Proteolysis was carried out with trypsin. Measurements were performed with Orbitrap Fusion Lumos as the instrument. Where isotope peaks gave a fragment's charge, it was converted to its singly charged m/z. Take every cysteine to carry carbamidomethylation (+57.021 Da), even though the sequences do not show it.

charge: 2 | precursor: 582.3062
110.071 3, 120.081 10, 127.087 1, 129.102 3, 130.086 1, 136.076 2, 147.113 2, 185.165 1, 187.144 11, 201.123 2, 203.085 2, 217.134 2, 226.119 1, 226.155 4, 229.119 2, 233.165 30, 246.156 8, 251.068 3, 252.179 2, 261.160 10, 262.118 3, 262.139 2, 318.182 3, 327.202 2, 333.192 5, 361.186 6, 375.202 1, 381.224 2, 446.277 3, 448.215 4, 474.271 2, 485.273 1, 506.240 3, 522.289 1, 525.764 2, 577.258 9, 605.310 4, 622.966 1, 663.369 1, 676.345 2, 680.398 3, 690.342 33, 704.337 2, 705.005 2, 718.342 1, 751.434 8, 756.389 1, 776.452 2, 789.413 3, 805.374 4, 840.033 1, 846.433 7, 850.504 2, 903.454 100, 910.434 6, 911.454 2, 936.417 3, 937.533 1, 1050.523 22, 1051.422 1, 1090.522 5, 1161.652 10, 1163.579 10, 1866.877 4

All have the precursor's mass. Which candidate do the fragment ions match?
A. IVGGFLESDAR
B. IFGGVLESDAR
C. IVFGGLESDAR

Option B: IFGGVLESDAR. Matched b and y ions: 9 for A, 14 for B and 8 for C.

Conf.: 99%
Identified fragments: 120.081 is immonium F; 233.165 is a2; 246.156 is y2; 261.160 is b2; 262.118 is int. FGG; 318.182 is b3; 327.202 is int. GGVL; 361.186 is y3; 375.202 is b4; 446.277 is a5; 448.215 is y4; 474.271 is b5; 525.764 is y10++; 577.258 is y5; 690.342 is y6; 789.413 is y7; 846.433 is y8; 903.454 is y9; 1050.523 is y10